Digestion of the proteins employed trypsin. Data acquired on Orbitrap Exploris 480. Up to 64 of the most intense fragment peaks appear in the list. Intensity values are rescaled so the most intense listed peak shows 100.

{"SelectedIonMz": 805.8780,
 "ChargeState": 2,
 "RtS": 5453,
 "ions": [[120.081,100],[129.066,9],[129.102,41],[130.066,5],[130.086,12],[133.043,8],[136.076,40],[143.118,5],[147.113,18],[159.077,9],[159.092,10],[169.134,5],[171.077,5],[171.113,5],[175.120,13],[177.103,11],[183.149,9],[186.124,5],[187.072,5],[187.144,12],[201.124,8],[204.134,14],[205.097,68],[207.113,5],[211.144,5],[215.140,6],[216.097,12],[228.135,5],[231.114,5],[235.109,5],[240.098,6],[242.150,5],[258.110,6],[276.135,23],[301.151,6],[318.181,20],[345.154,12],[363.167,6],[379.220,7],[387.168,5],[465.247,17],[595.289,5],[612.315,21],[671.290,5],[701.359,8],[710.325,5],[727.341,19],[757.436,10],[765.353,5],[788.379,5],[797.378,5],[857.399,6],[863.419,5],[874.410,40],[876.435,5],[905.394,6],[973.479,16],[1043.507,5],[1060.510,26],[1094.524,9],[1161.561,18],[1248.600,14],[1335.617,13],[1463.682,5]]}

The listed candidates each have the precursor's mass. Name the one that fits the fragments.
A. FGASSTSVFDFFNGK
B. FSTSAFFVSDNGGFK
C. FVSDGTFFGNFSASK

(A)

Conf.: 0.99
Fragment annotation: y1 = 147.113; y2 = 204.134; y3 = 318.181; y4 = 465.247; y5 = 612.315; y6 = 727.341; y7 = 874.410; y8 = 973.479; y9 = 1060.510; y10 = 1161.561; y11 = 1248.600; y12 = 1335.617; y14 = 1463.682; b2 = 205.097; b3 = 276.135; b4 = 363.167; y1-H2O = 129.102; y1-NH3 = 130.086; y2-H2O = 186.124; y3-NH3 = 301.151; y5-NH3 = 595.289; b4-H2O = 345.154; a2 = 177.103; int(GA) = 129.066; int(AS) = 159.077; int(GAS) = 216.097; imm. F = 120.081